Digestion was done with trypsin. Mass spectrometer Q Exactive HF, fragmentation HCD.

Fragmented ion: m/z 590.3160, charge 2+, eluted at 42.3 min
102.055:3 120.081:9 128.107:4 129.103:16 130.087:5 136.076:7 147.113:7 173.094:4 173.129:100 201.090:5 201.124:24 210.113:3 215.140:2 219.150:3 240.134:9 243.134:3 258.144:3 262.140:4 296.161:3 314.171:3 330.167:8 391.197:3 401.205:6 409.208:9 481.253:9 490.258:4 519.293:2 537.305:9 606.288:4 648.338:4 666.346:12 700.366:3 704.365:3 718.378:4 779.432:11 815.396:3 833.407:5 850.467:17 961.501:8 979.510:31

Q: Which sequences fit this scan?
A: SIEAIEKFDK (confidence 0.99)

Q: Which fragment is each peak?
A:
y1: 147.113
y2: 262.140
y3: 409.208
y4: 537.305
y5: 666.346
y6: 779.432
y7: 850.467
y8: 979.510
y8^2: 490.258
b2: 201.124
b3: 330.167
b4: 401.205
y1-H2O: 129.103
y1-NH3: 130.087
y3-H2O: 391.197
y4-H2O: 519.293
y5-H2O: 648.338
y8-H2O: 961.501
y8-H2O^2: 481.253
a2: 173.129
int IE-CO: 215.140
int EK-H2O: 240.134
int IE: 243.134
int EK: 258.144
int IEA-H2O: 296.161
int IEA: 314.171
E immonium: 102.055
F immonium: 120.081

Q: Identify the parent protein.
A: Membrane protein (CD630_19280, Q187N9), residues 218 to 227.